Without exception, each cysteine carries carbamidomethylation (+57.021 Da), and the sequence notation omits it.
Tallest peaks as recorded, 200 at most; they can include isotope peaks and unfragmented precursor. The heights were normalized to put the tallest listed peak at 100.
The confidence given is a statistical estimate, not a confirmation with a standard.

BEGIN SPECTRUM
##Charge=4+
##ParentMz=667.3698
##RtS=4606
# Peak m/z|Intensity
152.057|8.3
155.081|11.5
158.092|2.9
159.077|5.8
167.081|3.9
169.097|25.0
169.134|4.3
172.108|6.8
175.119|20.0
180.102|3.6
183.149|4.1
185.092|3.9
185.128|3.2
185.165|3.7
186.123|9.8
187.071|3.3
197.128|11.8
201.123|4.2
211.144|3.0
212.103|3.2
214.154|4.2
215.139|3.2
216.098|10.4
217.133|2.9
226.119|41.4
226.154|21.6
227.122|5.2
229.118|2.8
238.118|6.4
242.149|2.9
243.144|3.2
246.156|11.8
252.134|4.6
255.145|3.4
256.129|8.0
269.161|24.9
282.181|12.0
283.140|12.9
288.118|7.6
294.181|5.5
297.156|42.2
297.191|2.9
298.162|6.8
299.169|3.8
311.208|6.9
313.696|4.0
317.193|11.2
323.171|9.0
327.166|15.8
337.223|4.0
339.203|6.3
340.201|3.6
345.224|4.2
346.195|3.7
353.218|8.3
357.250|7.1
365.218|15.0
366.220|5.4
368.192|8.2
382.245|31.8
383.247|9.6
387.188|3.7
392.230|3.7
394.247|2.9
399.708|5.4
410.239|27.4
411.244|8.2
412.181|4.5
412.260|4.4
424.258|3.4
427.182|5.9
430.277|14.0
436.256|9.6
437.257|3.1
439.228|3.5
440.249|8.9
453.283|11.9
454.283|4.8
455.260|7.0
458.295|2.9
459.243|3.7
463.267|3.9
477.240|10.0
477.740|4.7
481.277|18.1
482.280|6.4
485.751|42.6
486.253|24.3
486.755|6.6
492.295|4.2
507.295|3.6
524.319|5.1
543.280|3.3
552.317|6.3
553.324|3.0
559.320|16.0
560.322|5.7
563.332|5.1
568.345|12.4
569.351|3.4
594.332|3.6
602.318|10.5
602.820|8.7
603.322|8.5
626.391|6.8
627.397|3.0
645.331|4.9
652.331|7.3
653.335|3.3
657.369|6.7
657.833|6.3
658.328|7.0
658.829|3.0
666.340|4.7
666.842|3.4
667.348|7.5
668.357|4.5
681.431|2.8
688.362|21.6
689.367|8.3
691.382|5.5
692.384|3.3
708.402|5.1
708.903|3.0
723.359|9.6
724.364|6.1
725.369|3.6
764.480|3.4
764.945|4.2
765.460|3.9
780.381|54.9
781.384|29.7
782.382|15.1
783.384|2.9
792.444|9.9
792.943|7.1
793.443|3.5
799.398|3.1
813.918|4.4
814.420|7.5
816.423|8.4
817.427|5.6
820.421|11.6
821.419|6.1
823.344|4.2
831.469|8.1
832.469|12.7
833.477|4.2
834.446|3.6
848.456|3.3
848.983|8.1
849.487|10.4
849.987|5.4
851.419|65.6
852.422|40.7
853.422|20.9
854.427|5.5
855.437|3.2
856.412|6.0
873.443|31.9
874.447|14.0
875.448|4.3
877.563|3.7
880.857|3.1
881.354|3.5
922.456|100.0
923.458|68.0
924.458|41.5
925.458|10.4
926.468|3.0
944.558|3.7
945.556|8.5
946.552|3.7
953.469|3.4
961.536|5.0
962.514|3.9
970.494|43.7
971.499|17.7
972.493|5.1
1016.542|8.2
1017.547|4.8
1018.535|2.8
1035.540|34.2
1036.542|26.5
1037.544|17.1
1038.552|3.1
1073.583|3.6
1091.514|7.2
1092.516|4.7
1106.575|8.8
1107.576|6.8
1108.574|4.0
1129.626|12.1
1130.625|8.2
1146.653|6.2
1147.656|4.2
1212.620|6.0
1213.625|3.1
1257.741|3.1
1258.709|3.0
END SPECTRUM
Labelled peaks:
ion	m/z
y9	970.494
y9++	485.751
y8	873.443
b2	169.097
y9++ isotope	486.253
y6	688.362
y1	175.119
b14+++	481.277
y9 isotope	971.499
y5	559.320
int(PSAA)	327.166
y8 isotope	874.447
y4	430.277
int(PGQ)	283.140
b11	1129.626
int(ALP)	282.181
y2	246.156
b8	820.421
y3	317.193
b17++ isotope	849.487
y9-NH3++	477.240
b16++	792.444
int(PSAAL)	440.249
y7	816.423
y6 isotope	689.367
int(AALP)	353.218
b10	1016.542
b11 isotope	1130.625
b17++	848.983
int(PSA)	256.129
int(PKPEAE)	652.331
b16++ isotope	792.943
y9++ 2nd isotope	486.755
int(PSA-H2O)	238.118
int(ALPG)	339.203
b8 isotope	821.419
y8-NH3	856.412
int(PEAE)	427.182
y5 isotope	560.322
y7 isotope	817.427
b7	691.382
y7-H2O++	399.708
b17++ 2nd isotope	849.987
b10 isotope	1017.547
y9-NH3++ isotope	477.740
int(PGQE)	412.181
y8 2nd isotope	875.448
b7++	346.195
b9++	459.243
b16++ 2nd isotope	793.443
y9-NH3	953.469
b7 isotope	692.384
int(PKPEAE) isotope	653.335
y7-NH3	799.398
y1-NH3	158.092
b4	394.247
int(APK)	297.191
Shortlist:
- PAPKPEAEPVLKPSAALPGQEELAAR | 99%
Modifications: none
Elemental formula: C119H196N32O37
Backbone bonds with an ion: 18 of 25
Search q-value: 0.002
Protein's organism: Ruegeria pomeroyi
Measured neutral mass: 2665.450 Da
Order not fixed by the main ion series: P1-A2, P3-K4, P5-A7, K12-S14

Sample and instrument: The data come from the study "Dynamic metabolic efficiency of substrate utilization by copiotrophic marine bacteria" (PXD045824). The study's record names Alteromonas macleodii and Ruegeria pomeroyi DSS-3. Digestion was done with trypsin. Tandem mass spectra were obtained on Orbitrap Fusion.